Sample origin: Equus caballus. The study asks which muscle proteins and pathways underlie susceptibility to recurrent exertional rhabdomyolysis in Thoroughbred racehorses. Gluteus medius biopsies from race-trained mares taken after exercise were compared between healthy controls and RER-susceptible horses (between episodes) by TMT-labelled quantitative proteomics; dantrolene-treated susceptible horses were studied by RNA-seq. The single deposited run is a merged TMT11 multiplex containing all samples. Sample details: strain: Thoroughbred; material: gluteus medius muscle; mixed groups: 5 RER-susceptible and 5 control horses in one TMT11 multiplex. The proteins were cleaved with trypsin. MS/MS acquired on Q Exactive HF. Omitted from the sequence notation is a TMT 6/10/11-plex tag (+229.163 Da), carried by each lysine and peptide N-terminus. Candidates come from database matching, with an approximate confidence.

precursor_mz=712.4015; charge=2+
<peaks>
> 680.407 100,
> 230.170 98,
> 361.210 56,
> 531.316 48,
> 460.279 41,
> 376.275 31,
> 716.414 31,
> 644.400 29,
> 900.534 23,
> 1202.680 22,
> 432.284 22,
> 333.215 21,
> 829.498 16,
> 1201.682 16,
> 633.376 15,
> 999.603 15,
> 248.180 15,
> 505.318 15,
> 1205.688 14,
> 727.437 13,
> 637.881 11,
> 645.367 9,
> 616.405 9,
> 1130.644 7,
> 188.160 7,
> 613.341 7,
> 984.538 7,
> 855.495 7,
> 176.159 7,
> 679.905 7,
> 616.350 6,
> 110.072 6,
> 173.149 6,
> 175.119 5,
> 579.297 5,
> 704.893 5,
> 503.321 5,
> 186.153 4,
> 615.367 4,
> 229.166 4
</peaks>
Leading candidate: MVALM[Oxidation]QEK, 99%
Mods: oxidation on M5; Error: -6.7 ppm; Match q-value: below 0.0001; From protein: Myosin-1 (MYH1, Q8MJV0); Position in protein: 880-887; Order taken from the database: none
Annotated peaks:
ion	m/z
y(1)+	376.28
y(2)+	505.32
y(3)+	633.38
b(1)+	361.21
b(2)+	460.28
b(3)+	531.32
b(4)+	644.40
y(3)-H2O+	615.37
y(3)-NH3+	616.35
y(4)-CH4SO+	716.41
y(5)-CH4SO+	829.50
y(6)-CH4SO+	900.53
y(7)-CH4SO+	999.60
b(5)-CH4SO+	727.44
b(6)-CH4SO+	855.50
b(7)-CH4SO+	984.54
a(1)+	333.22
a(2)+	432.28
a(3)+	503.32
a(4)+	616.41
parent-CH4SO++	680.41
intact tag	230.17